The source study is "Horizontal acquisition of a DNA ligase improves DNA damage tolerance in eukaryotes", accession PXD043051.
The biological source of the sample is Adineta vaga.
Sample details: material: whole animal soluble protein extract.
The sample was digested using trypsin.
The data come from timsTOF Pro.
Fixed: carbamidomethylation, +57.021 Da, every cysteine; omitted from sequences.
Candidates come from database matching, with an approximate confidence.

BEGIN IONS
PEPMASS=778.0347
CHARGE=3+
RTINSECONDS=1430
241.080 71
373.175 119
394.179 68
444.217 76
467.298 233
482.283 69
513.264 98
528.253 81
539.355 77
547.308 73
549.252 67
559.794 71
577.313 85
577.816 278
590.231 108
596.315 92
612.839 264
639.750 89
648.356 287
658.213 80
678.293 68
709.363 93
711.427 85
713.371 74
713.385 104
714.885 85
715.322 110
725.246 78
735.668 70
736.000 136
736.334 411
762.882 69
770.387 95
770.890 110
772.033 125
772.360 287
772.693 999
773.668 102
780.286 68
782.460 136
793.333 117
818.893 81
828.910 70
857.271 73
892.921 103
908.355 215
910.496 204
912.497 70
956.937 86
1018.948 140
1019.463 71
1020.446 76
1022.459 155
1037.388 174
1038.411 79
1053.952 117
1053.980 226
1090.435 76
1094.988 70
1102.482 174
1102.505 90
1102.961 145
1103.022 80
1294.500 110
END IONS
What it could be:
#1 KPAGLAATAEKDAAEDDEEEGSK, 99%
Modifications: none
Molecular formula: C95H154N26O42
Monoisotopic mass: 2331.0714 Da
Error: +4.7 ppm
Bonds covered: 13 of 22
Protein match: Calcium-transporting ATPase (B3G3X4)
Residues the ladder does not order: A3-L5, A6-E10, E20-K23
Identified fragments: 373.175 [int(EKD)], 467.298 [b5], 549.252 [y5], 577.313 [b12 2+], 590.231 [y11 2+], 612.839 [b13 2+], 648.356 [b14 2+], 678.293 [y6], 770.387 [b16 2+], 770.890 [b16 2+ iso1], 772.033 [prec-H2O 3+], 772.360 [prec-NH3 3+], 793.333 [y7], 818.893 [b17-H2O 2+], 908.355 [y8], 910.496 [b10], 956.937 [b19 2+], 1037.388 [y9], 1053.980 [y21 2+], 1090.435 [y10-H2O], 1102.505 [y22 2+], 1294.500 [y12]